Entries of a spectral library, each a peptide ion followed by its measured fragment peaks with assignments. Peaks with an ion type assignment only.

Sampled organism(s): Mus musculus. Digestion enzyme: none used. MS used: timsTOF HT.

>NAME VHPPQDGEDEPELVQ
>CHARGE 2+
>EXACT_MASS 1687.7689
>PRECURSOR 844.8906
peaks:
246.145 [0.19] = y2, 340.190 [0.09] = int(PEL), 431.141 [0.09] = int(GEDE), 439.254 [0.23] = int(PELV), 585.325 [0.73] = y5, 601.265 [0.17] = b11++,
665.784 [1.00] = b12++, 674.320 [0.17] = b6, 713.818 [0.11] = b13-NH3++, 722.323 [0.98] = b13++, 771.859 [0.77] = b14++, 829.402 [0.08] = y7,
1104.456 [0.59] = b10
Chance of being right: 99%